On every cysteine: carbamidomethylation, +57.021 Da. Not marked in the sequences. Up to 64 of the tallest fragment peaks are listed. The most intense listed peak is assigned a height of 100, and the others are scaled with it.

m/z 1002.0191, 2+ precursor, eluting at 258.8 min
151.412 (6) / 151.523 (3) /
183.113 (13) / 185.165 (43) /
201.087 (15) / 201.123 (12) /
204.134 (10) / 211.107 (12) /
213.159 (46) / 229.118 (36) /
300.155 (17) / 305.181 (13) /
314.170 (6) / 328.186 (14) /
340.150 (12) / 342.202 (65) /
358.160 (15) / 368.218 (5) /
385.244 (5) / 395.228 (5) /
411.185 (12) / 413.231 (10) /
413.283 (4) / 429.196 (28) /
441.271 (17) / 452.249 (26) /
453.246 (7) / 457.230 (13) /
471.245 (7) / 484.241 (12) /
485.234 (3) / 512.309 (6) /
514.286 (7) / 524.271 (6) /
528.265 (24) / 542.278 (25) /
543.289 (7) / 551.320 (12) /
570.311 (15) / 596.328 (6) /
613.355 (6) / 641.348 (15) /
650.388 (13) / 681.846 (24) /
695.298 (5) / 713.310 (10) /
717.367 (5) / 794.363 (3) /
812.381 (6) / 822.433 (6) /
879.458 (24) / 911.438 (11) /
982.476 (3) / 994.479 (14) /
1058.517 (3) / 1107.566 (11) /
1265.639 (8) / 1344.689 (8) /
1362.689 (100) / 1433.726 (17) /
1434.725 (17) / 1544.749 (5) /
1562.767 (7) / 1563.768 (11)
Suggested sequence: IVEVEAPGTLDGGDVVFTGK (0.99)
PTMs: none; Elemental formula: C89H143N21O31; Calculated monoisotopic mass: 2002.0259 Da; Precursor error: -1.1 ppm; Intensity explained: 78%; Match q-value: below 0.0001; Source protein: Uncharacterized protein (TRIADDRAFT_21132, B3RNY6); Measured neutral mass: 2002.024 Da; Order not shown by the fragments: I1-V2, G8-T9, G13-D14, G19-K20
Fragment assignments:
mz,ion
204.134,y2
305.181,y3
452.249,y4
551.320,y5
650.388,y6
822.433,y8
879.458,y9
994.479,y10
1107.566,y11
1265.639,y13
1362.689,y14
681.846,y14^2
1433.726,y15
717.367,y15^2
1562.767,y16
213.159,b2
342.202,b3
441.271,b4
570.311,b5
641.348,b6
1344.689,y14-H2O
1544.749,y16-H2O
185.165,a2
613.355,a6
201.087,int(EA)
201.123,int(VE-CO)
211.107,int(VE-H2O)
229.118,int(VE)
300.155,int(VEA)
314.170,int(DVV)
328.186,int(VEV)
340.150,int(EVE-H2O)
358.160,int(EVE)
429.196,int(EVEA)
457.230,int(VEVE)
484.241,int(PGTLD)
1434.725,y15 M+1
1563.768,y16 M+1

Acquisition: organism=Trichoplax sp. H2. Sample details: material: whole animals. The proteins underwent trypsin digestion. Tandem mass spectra were obtained on Q Exactive by means of HCD fragmentation.